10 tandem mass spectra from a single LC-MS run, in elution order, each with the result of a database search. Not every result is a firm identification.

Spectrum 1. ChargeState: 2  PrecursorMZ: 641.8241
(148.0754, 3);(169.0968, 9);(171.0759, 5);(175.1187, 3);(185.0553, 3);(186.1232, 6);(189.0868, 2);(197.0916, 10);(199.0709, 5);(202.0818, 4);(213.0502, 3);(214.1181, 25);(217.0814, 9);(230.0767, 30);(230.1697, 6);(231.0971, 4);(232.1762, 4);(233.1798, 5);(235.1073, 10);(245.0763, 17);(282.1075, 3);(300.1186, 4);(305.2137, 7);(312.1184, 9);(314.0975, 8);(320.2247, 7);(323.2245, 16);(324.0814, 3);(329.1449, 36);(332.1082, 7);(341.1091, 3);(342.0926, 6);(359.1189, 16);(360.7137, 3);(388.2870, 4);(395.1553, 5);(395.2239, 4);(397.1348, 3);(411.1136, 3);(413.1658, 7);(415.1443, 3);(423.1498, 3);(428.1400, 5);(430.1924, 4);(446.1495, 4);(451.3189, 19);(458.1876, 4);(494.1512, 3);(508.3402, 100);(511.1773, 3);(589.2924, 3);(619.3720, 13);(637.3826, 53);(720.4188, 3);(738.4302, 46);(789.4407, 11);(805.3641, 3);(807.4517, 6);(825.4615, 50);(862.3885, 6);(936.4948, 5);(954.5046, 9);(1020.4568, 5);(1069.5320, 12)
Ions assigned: y1 = 451.3189, y2 = 508.3402, y3 = 637.3826, y4 = 738.4302, y5 = 825.4615, y6 = 954.5046, y7 = 1069.5320, b2 = 214.1181, b3 = 329.1449, b4 = 458.1876, y3-H2O = 619.3720, y4-H2O = 720.4188, y4-H2O 2+ = 360.7137, y5-H2O = 807.4517, y6-H2O = 936.4948, b2-NH3 = 197.0916, b3-NH3 = 312.1184, a2 = 186.1232, a4 = 430.1924, int ST-H2O = 171.0759, int ST = 189.0868, int ES-H2O = 199.0709, int ND-CO = 202.0818, int ES = 217.0814, int ND = 230.0767, int TE = 231.0971, int DE = 245.0763, int DES-H2O = 314.0975, int DES = 332.1082, int NDE-H2O = 341.1091, int NDE = 359.1189, int NDES = 446.1495, whole tag = 305.2137
Match: VNDESTEGK[TMTpro]
Reliability: 99%
Alternatives: nothing close
Theoretical neutral mass: 1281.6373 Da | Bonds covered: 7 of 8 | Neutral mass: 1281.634 Da | Residues whose order the peaks leave open: V1-N2

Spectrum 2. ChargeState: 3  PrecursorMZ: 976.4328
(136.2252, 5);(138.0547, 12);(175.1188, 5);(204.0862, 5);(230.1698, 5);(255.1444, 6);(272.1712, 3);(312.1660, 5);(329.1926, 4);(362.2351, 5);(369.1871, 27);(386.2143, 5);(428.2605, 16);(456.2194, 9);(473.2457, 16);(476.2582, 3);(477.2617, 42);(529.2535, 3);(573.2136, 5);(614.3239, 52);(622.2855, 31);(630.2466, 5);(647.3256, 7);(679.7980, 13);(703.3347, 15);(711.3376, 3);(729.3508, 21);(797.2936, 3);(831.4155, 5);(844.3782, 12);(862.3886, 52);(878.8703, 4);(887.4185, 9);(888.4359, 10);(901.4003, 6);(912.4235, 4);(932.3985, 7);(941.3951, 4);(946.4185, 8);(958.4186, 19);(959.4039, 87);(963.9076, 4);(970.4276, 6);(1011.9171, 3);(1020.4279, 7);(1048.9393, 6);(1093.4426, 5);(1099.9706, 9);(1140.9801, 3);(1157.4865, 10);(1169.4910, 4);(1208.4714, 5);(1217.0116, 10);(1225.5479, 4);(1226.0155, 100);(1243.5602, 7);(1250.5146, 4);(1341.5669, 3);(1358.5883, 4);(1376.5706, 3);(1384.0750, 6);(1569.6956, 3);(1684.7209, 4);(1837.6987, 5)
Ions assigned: y1 = 175.1188, y2 = 272.1712, y3 = 329.1926, y4 = 428.2605, y6 = 614.3239, y7 = 729.3508, y8 = 844.3782, y9 = 901.4003, y10 2+ = 529.2535, y12 = 1243.5602, y12 2+ = 622.2855, y13 = 1358.5883, y13 2+ = 679.7980, y17 2+ = 878.8703, y19 2+ = 963.9076, y20 2+ = 1020.4279, y21 2+ = 1048.9393, y23 2+ = 1140.9801, y24 2+ = 1169.4910, y25 2+ = 1226.0155, b1 = 362.2351, b2 = 477.2617, b4 = 647.3256, b6 = 831.4155, b7 = 888.4359, b14 = 1569.6956, b15 = 1684.7209, b20 2+ = 1099.9706, b21 2+ = 1157.4865, b23 2+ = 1250.5146, y2-NH3 = 255.1444, y3-NH3 = 312.1660, y7-H2O = 711.3376, y12-H2O = 1225.5479, y13-NH3 = 1341.5669, y20-NH3 2+ = 1011.9171, y25-H2O 2+ = 1217.0116, precursor-H2O 3+ = 970.4276
Match: [TMTpro]-GDP[Oxidation]GPSGP[Oxidation]P[Oxidation]GP[Oxidation]P[Oxidation]GDDGERGDDGEVGPR
Reliability: 75%
Alternatives: other (25%)
Neutral mass: 2926.277 Da

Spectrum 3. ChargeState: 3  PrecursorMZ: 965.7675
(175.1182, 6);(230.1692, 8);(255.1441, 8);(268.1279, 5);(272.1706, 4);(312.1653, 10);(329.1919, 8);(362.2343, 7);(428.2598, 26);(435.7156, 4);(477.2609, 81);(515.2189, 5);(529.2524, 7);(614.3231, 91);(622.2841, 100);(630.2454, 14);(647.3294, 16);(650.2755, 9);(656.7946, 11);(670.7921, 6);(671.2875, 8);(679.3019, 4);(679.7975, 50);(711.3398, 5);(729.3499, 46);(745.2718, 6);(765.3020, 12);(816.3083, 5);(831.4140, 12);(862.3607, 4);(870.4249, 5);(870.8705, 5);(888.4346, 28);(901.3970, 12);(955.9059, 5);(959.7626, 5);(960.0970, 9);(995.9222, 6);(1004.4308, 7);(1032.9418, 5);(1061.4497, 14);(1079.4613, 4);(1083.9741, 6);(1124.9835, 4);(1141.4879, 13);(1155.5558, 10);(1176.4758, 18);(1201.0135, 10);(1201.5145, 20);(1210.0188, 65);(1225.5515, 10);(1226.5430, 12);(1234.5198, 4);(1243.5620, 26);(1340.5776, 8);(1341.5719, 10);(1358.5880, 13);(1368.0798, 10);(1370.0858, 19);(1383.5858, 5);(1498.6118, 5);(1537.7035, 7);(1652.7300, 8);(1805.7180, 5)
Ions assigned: y1 = 175.1182, y2 = 272.1706, y3 = 329.1919, y4 = 428.2598, y6 = 614.3231, y7 = 729.3499, y9 = 901.3970, y10 2+ = 529.2524, y12 = 1243.5620, y12 2+ = 622.2841, y13 = 1358.5880, y13 2+ = 679.7975, y17 2+ = 870.8705, y19 2+ = 955.9059, y20 2+ = 1004.4308, y21 2+ = 1032.9418, y23 2+ = 1124.9835, y25 2+ = 1210.0188, b1 = 362.2343, b2 = 477.2609, b4 = 647.3294, b6 = 831.4140, b7 = 888.4346, b10 = 1155.5558, b14 = 1537.7035, b15 = 1652.7300, b20 2+ = 1083.9741, b21 2+ = 1141.4879, b23 2+ = 1234.5198, y2-NH3 = 255.1441, y3-NH3 = 312.1653, y7-H2O = 711.3398, y12-H2O = 1225.5515, y12-NH3 = 1226.5430, y13-H2O = 1340.5776, y13-NH3 = 1341.5719, y13-H2O 2+ = 670.7921, y13-NH3 2+ = 671.2875, y17-NH3 2+ = 862.3607, y20-NH3 2+ = 995.9222, y25-H2O 2+ = 1201.0135, y25-NH3 2+ = 1201.5145, b7-H2O = 870.4249, precursor-H2O 3+ = 959.7626, precursor-NH3 3+ = 960.0970, int P[Oxidation]GP = 268.1279
Match: [TMTpro]-GDP[Oxidation]GPSGPP[Oxidation]GPP[Oxidation]GDDGERGDDGEVGPR
Reliability: 70%
Alternatives: other (30%)
Neutral mass: 2894.281 Da

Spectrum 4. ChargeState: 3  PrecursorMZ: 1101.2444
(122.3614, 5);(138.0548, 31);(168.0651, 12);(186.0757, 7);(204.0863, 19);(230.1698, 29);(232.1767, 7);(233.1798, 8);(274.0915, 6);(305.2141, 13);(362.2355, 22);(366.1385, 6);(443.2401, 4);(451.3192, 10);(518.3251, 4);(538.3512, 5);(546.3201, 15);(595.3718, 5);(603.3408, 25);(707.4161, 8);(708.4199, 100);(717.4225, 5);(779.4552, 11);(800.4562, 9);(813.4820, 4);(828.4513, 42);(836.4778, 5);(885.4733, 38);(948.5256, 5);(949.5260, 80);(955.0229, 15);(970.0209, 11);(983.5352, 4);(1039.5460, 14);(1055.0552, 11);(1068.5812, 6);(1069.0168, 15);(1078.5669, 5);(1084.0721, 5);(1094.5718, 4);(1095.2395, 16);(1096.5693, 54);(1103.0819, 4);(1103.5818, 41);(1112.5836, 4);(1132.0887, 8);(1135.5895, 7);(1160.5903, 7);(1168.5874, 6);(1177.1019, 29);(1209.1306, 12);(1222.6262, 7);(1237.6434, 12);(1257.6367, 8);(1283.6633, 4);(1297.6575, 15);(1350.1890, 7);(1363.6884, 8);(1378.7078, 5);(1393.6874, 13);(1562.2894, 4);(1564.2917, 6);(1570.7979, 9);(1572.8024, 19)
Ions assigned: y1 = 451.3192, y2 = 538.3512, y3 = 595.3718, y4 = 708.4199, y5 = 779.4552, y6 = 836.4778, y7 = 949.5260, y8 = 1078.5669, y9 = 1135.5895, y10 = 1222.6262, y12 = 1393.6874, y14 2+ = 970.0209, y16 2+ = 1055.0552, y17 2+ = 1103.5818, y18 2+ = 1132.0887, y20 2+ = 1209.1306, y21 2+ = 1237.6434, y23 2+ = 1350.1890, y24 2+ = 1378.7078, b1 = 362.2355, b3 = 546.3201, b4 = 603.3408, b6 = 828.4513, b7 = 885.4733, b9 = 1039.5460, b10 = 1096.5693, b13 = 1363.6884, b15 2+ = 955.0229, b16 2+ = 983.5352, b18 2+ = 1084.0721, b19 2+ = 1112.5836, b20 2+ = 1177.1019, b23 2+ = 1297.6575, y17-H2O 2+ = 1094.5718, b20-NH3 2+ = 1168.5874, a3 = 518.3251, a6 = 800.4562, a10 = 1068.5812, precursor-H2O 3+ = 1095.2395, int P[Oxidation]K[TMTpro]GN = 717.4225, int PP[Oxidation]GP[Oxidation]K[TMTpro] = 813.4820, whole tag = 305.2141
Match: [TMTpro]-GPSGPQGPGGPP[Oxidation]GP[Oxidation]K[TMTpro]GNSGEP[Oxidation]GAP[Oxidation]GSK[TMTpro]
Reliability: 70%
Alternatives: other (30%)
Neutral mass: 3300.711 Da

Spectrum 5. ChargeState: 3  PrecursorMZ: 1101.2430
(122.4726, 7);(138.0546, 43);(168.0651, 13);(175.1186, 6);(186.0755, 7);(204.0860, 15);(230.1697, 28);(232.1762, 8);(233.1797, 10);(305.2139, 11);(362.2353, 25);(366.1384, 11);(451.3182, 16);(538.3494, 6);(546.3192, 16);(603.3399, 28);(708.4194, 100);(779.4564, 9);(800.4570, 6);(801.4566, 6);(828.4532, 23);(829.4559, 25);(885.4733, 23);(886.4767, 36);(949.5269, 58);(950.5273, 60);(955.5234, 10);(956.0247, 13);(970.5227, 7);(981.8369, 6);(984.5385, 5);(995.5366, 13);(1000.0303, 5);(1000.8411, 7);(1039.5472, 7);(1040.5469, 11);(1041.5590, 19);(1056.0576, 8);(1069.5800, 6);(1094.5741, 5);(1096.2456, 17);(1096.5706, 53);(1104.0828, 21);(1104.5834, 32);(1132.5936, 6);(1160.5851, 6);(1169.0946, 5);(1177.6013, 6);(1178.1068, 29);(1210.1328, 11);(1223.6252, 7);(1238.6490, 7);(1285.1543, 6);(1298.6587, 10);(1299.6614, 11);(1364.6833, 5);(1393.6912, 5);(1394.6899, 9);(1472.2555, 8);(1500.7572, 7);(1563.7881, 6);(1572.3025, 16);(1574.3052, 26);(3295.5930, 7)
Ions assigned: y1 = 451.3182, y2 = 538.3494, y4 = 708.4194, y5 = 779.4564, y7 = 949.5269, y12 = 1393.6912, b1 = 362.2353, b3 = 546.3192, b4 = 603.3399, b6 = 828.4532, b7 = 885.4733, b9 = 1039.5472, b10 = 1096.5706, b17 2+ = 1040.5469, y17-H2O 2+ = 1094.5741, a6 = 800.4570, whole tag = 305.2139, b6 13C = 829.4559, y7 13C = 950.5273
Match: [TMTpro]-GPSGPQGPGGP[Oxidation]P[Oxidation]GPK[TMTpro]GNSGEP[Oxidation]GAP[Oxidation]GSK[TMTpro]
Reliability: 35%
Alternatives: [TMTpro]-GPSGPQGPGGPP[Oxidation]GP[Oxidation]K[TMTpro]GNSGEP[Oxidation]GAP[Oxidation]GSK[TMTpro] (35%); other (30%)
Neutral mass: 3300.707 Da

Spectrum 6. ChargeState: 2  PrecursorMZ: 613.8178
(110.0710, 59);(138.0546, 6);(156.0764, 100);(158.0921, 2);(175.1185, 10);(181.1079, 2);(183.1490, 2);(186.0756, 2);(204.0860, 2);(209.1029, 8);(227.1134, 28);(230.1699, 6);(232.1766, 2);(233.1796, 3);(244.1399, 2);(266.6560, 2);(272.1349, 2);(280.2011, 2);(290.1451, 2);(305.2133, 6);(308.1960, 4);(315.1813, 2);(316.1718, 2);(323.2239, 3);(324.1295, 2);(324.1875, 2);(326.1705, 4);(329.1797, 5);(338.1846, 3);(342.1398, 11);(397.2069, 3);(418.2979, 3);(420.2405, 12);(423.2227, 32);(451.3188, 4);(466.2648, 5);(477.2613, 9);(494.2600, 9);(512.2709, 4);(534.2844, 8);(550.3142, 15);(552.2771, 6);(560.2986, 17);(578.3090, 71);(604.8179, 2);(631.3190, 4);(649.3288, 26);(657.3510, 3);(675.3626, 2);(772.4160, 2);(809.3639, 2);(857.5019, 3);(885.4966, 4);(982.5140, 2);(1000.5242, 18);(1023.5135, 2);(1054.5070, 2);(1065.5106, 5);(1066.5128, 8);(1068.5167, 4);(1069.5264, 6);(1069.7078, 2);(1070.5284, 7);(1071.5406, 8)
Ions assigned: y1 = 156.0764, y2 = 227.1134, y3 = 342.1398, y5 = 552.2771, y6 = 649.3288, b1 = 420.2405, b2 = 477.2613, b3 = 578.3090, b4 = 675.3626, b5 = 772.4160, b6 = 885.4966, b7 = 1000.5242, y2-H2O = 209.1029, y3-H2O = 324.1295, y6-H2O = 631.3190, b3-H2O = 560.2986, b4-H2O = 657.3510, b7-H2O = 982.5140, a3 = 550.3142, a6 = 857.5019, precursor-H2O 2+ = 604.8179, int PPI = 308.1960, int PID = 326.1705, int PIDA = 397.2069, int PPID = 423.2227, int PPIDA = 494.2600, immonium H = 110.0710, whole tag = 305.2133
Match: [TMTpro]-DGTPPIDAH
Reliability: 99%
Alternatives: nothing close
Theoretical neutral mass: 1225.6264 Da | Bonds covered: 8 of 8 | Neutral mass: 1225.621 Da | Residues whose order the peaks leave open: none

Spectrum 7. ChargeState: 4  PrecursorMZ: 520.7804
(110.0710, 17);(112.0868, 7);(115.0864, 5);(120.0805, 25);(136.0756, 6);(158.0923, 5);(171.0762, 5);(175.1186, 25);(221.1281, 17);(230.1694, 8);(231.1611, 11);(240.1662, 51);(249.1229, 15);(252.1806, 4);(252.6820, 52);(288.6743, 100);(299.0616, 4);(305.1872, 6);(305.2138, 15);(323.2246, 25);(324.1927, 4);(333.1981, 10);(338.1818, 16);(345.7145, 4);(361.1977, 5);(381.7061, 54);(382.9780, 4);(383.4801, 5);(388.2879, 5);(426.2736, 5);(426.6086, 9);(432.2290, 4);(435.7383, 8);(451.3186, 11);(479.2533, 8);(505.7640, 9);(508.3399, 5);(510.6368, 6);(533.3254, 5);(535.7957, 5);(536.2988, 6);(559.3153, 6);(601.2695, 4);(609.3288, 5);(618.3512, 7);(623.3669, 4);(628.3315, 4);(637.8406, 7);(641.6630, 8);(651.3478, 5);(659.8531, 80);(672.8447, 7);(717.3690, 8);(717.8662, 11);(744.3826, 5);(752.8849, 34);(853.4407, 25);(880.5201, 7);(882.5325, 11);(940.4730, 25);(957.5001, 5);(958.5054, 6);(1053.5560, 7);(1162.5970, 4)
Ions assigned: y1 = 175.1186, y2 = 361.1977, y6 2+ = 435.7383, y7 = 957.5001, y7 2+ = 479.2533, y8 2+ = 535.7957, y9 2+ = 609.3288, y10 2+ = 659.8531, y11 2+ = 717.3690, y12 2+ = 752.8849, b1 2+ = 231.1611, b2 2+ = 288.6743, b3 2+ = 324.1927, b4 2+ = 381.7061, b5 2+ = 432.2290, b6 2+ = 505.7640, y1-NH3 = 158.0923, y4-NH3 = 628.3315, y6-NH3 = 853.4407, y7-NH3 = 940.4730, y8-NH3 = 1053.5560, b2-NH3 = 559.3153, int TF-CO = 221.1281, int TF = 249.1229, immonium R-NH3 = 112.0868, immonium F = 120.0805, whole tag = 305.2138, y8 2+ 13C = 536.2988, y11 2+ 13C = 717.8662, y7 13C = 958.5054
Match: [TMTpro]-RN[Deamidated]AN[Deamidated]TFISPQQRWR
Reliability: 99%
Alternatives: nothing close
Theoretical neutral mass: 2079.0935 Da | Bonds covered: 10 of 13 | Neutral mass: 2079.092 Da | Residues whose order the peaks leave open: P9-R12

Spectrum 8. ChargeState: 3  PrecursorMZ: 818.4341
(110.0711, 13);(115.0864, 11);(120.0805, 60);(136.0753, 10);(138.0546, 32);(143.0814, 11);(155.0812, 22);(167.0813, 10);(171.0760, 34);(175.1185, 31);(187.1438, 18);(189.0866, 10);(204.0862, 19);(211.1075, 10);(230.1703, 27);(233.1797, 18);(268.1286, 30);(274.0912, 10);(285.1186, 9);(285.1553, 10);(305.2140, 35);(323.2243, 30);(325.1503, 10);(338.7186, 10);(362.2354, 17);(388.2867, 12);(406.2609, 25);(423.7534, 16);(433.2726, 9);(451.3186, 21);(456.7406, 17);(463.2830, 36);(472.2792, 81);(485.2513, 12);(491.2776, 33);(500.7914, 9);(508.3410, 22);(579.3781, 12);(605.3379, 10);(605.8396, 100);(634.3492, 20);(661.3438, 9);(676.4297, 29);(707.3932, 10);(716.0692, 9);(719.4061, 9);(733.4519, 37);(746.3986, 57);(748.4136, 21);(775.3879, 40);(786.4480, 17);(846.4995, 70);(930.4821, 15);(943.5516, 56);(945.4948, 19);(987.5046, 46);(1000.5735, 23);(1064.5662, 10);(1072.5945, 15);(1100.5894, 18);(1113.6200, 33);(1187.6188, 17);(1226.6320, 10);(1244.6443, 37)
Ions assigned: y1 = 451.3186, y2 = 508.3410, y3 = 579.3781, y4 = 676.4297, y4 2+ = 338.7186, y5 = 733.4519, y6 = 846.4995, y6 2+ = 423.7534, y7 = 943.5516, y7 2+ = 472.2792, y8 = 1000.5735, y8 2+ = 500.7914, y9 = 1113.6200, y10 2+ = 605.8396, y11 2+ = 634.3492, int GPP[Oxidation] = 268.1286, int GPP[Oxidation]G = 325.1503, whole tag = 305.2140
Match: [TMTpro]-VGP[Oxidation]P[Oxidation]GP[Oxidation]SGNAGPP[Oxidation]GPP[Oxidation]GPAGK[TMTpro]
Reliability: 60%
Alternatives: other (40%)
Neutral mass: 2452.280 Da

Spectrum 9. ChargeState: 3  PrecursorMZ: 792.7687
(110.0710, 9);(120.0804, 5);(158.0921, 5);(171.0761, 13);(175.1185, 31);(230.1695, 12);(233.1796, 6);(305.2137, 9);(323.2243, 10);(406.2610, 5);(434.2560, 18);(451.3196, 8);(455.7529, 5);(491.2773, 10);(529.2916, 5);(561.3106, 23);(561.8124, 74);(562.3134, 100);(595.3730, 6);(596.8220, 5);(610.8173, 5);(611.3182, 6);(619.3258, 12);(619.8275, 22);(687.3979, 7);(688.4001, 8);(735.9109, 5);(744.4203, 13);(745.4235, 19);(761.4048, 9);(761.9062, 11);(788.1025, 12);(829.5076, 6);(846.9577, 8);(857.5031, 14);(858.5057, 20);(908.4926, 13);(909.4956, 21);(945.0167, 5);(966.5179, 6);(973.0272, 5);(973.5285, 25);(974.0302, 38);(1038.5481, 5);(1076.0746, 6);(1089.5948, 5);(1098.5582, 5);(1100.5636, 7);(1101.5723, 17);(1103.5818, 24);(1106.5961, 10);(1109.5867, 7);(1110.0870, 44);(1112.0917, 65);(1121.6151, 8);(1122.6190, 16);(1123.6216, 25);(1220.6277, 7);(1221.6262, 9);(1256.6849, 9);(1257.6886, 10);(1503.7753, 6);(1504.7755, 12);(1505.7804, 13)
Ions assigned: y1 = 175.1185, y10 = 908.4926, y12 = 1121.6151, y12 2+ = 561.3106, b1 = 434.2560, b2 = 491.2773, b4 = 687.3979, b5 = 744.4203, b6 = 857.5031, y1-NH3 = 158.0921, a1 = 406.2610, a6 = 829.5076, whole tag = 305.2137
Match: [TMTpro]-EGPVGLP[Oxidation]GIDGRP[Oxidation]GPIGPAGAR
Reliability: 35%
Alternatives: other (65%)
Neutral mass: 2375.284 Da

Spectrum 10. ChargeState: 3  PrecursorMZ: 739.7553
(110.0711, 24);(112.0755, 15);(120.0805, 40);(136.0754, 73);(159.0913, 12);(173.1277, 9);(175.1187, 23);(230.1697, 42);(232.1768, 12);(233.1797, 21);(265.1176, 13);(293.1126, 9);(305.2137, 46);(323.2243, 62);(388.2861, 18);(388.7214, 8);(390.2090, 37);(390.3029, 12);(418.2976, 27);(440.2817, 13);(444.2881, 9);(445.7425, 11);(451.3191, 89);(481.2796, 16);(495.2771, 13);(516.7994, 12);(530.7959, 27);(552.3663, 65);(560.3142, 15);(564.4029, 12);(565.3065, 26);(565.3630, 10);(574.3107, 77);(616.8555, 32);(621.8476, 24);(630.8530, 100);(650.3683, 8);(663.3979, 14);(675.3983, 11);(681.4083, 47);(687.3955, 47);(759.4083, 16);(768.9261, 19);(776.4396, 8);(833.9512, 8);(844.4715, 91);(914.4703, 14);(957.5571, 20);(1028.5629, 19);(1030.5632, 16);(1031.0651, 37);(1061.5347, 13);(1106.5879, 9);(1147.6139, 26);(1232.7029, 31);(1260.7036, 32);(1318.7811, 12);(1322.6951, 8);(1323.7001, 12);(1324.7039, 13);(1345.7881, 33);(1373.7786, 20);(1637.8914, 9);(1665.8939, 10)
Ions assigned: y1 = 451.3191, y2 = 552.3663, y3 = 681.4083, y4 = 844.4715, y5 = 957.5571, y10 3+ = 481.2796, b3 = 776.4396, b3 2+ = 388.7214, b4 2+ = 445.7425, b5 2+ = 495.2771, b6 2+ = 530.7959, b7 = 1147.6139, b7 2+ = 574.3107, b8 = 1260.7036, b8 2+ = 630.8530, b9 = 1373.7786, b9 2+ = 687.3955, b10 2+ = 768.9261, b11 = 1665.8939, y3-H2O = 663.3979, b3-NH3 = 759.4083, b7-H2O 2+ = 565.3065, b8-H2O 2+ = 621.8476, a8 = 1232.7029, a9 = 1345.7881, a11 = 1637.8914, int YE-CO = 265.1176, int YE = 293.1126, immonium Y = 136.0754, immonium W = 159.0913, whole tag = 305.2137
Match: [TMTpro]-RPW[Dioxidation]NVASLIYETK[TMTpro]
Reliability: 90%
Alternatives: nothing close
Theoretical neutral mass: 2216.2450 Da | Bonds covered: 10 of 12 | Neutral mass: 2216.244 Da | Residues whose order the peaks leave open: R1-W3

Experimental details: The sample analysed here came from Homo sapiens. The proteins had been digested by trypsin. These are HCD spectra acquired on Orbitrap Exploris 480.